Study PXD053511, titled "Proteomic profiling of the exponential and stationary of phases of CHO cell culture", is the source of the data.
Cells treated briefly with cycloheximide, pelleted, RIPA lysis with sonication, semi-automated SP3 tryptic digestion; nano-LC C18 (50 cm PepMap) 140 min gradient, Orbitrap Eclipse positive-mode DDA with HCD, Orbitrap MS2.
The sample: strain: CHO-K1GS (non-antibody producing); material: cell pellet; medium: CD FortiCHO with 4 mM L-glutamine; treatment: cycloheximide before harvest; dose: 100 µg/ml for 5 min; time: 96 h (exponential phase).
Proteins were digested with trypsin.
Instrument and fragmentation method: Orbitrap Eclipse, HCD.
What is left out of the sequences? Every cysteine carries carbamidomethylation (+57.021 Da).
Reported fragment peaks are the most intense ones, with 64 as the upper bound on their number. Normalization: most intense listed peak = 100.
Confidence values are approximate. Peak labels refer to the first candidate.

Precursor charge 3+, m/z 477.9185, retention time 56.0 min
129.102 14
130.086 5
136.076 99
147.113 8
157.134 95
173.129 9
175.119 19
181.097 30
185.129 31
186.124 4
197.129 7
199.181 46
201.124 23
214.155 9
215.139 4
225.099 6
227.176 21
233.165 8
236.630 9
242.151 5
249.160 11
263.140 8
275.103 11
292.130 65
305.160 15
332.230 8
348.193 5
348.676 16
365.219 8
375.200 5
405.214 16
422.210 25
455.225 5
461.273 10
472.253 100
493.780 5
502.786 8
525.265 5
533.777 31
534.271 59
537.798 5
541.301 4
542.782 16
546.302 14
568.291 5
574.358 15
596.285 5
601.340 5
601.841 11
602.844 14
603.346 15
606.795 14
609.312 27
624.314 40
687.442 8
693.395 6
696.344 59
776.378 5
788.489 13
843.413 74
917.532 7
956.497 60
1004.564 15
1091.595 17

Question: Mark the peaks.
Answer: 136.076 Y immonium | 157.134 a(2) | 175.119 y(1) | 185.129 b(2) | 214.155 int(QL-CO) | 225.099 int(SH) | 236.630 y(4)++ | 242.151 int(QL) | 292.130 int(YQ) | 305.160 y(5)++ | 348.193 b(3) | 348.676 y(6)++ | 375.200 y(3) | 405.214 int(LYQ) | 422.210 y(7)++ | 455.225 y(4)-NH3 | 472.253 y(4) | 533.777 y(9)-H2O++ | 534.271 y(9)-NH3++ | 542.782 y(9)++ | 609.312 y(5) | 624.314 y(10)++ | 696.344 y(6) | 843.413 y(7) | 956.497 y(8)

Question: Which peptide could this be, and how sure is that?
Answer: ALYQLFSHPAER
Probability correct: 99%
Looks chimeric with: LLLSSETLIEGKK/3 at m/z 477.62, with 147.113 y(1) | 227.176 b(2) | 332.230 y(3) | 461.273 y(4) | 574.358 y(5) | 687.442 y(6) | 788.489 y(7) | 917.532 y(8) | 1004.564 y(9) | 1091.595 y(10)